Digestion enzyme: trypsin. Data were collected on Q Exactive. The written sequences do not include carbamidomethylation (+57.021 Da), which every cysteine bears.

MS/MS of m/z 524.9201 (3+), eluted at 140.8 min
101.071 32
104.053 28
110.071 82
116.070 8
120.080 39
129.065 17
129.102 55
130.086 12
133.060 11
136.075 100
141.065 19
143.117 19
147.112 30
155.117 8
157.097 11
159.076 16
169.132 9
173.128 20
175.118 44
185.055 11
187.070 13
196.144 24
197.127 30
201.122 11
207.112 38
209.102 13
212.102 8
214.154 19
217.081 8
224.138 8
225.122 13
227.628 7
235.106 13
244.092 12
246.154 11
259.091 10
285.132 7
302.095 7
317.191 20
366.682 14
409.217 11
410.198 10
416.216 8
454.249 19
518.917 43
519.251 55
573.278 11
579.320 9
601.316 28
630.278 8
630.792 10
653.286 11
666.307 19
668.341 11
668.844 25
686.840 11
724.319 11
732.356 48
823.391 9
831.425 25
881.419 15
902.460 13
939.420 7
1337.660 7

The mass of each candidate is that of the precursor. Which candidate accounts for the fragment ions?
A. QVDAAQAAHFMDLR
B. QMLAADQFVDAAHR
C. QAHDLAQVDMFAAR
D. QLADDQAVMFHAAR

The answer is QLADDQAVMFHAAR, option D. Ion matches (b and y): 1 for A, 4 for B, 3 for C and 14 for D.

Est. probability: 90%
Explained peaks:
m/z 101.07: a1
m/z 104.05: imm(M)
m/z 110.07: imm(H)
m/z 120.08: imm(F)
m/z 159.08: internal AD-CO
m/z 175.12: y1
m/z 187.07: internal AD
m/z 209.10: internal HA
m/z 214.15: a2
m/z 224.14: b2-H2O
m/z 225.12: b2-NH3
m/z 227.63: y4^2
m/z 244.09: internal DQ
m/z 246.15: y2
m/z 285.13: internal FH
m/z 302.10: internal ADD
m/z 317.19: y3
m/z 366.68: y6^2
m/z 410.20: b4-H2O
m/z 416.22: y7^2
m/z 454.25: y4
m/z 518.92: precursor-H2O^3
m/z 519.25: precursor-NH3^3
m/z 573.28: y10^2
m/z 601.32: y5
m/z 630.79: y11^2
m/z 653.29: b6-H2O
m/z 666.31: y12^2
m/z 724.32: b7-H2O
m/z 732.36: y6
m/z 823.39: b8-H2O
m/z 831.43: y7
m/z 902.46: y8